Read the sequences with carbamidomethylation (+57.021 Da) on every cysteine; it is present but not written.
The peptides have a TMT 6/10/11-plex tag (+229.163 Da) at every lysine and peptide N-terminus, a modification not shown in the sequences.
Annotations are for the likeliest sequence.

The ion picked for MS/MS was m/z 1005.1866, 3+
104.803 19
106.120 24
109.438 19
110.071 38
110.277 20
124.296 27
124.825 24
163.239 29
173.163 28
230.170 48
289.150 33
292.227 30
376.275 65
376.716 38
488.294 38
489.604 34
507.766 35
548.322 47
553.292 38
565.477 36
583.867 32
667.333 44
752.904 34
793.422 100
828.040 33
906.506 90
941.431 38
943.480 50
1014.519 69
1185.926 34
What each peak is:
m/z 376.275: y1 +K
m/z 548.322: y3 +GD
m/z 793.422: y6 +SAS
m/z 906.506: y7 +L
m/z 553.292: b3 +AHD
m/z 667.333: b5 +GG
m/z 943.480: b7 +IY
m/z 1014.519: b8 +A
m/z 507.766: b8²⁺
m/z 110.071: Imm-H
m/z 230.170: tag ion
Proposed peptide: AHDGGIYAISWSPDGTHLLSASGDK
Match confidence: highly likely
Molecular formula: C128[13C]8H207N33[15N]2O42 | Theoretical neutral mass: 3012.5347 Da | Error: +1.1 ppm | Share of listed intensity explained: 52% | Cleavages seen: 8 of 24 | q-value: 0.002 | From protein: WD repeat domain 1 (WDR1, A0ABI7ZXA9) | Measured neutral mass: 3012.538 Da | Residues whose order the peaks leave open: A1-D3, I6-Y7, I9-L18, S20-S22, G23-D24

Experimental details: Sample species: Felis catus. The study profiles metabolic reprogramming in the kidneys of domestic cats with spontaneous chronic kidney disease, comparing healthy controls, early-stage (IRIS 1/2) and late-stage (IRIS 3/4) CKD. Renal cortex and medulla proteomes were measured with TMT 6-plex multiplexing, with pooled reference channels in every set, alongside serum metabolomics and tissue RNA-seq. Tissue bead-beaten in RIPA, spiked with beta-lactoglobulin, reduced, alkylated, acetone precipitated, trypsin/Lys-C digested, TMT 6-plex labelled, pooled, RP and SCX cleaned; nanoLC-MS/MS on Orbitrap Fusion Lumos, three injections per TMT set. The proteins underwent trypsin digestion. The instrument was Orbitrap Fusion Lumos.